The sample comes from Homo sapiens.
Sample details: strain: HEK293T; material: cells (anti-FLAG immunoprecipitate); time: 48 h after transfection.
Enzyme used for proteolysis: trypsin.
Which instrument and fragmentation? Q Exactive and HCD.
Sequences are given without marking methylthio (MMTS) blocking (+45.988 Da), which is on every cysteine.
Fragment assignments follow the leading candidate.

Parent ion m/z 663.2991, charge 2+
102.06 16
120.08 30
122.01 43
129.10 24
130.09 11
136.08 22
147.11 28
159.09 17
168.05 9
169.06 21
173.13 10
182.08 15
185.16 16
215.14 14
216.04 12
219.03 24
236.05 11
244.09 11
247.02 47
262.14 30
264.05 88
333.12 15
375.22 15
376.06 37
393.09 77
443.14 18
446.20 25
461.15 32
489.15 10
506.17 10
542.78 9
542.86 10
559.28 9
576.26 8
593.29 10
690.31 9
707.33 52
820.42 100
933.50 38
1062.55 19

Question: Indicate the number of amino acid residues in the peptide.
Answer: It contains 10 residues.

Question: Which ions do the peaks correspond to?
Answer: 147.11 -> y1 | 262.14 -> y2 | 375.22 -> y3 | 593.29 -> y4 | 707.33 -> y5 | 820.42 -> y6 | 933.50 -> y7 | 1062.55 -> y8 | 264.05 -> b2 | 393.09 -> b3 | 506.17 -> b4 | 129.10 -> y1-18 | 130.09 -> y1-17 | 576.26 -> y4-17 | 690.31 -> y5-17 | 247.02 -> b2-17 | 376.06 -> b3-17 | 489.15 -> b4-17 | 122.01 -> a1 | 236.05 -> a2 | 244.09 -> internal NE | 333.12 -> internal NW[Dioxidation] | 446.20 -> internal INW[Dioxidation] | 559.28 -> internal IINW[Dioxidation] | 102.06 -> immonium E | 159.09 -> immonium W

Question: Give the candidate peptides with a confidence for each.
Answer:
1. CNEIINW[Dioxidation]LDK - 90%

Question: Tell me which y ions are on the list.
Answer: y1, y2, y3, y4, y5, y6, y7 and y8.

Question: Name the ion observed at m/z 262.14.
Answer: m/z 262.14 is identified as y2, representing the last 2 residues (DK), charge 1+.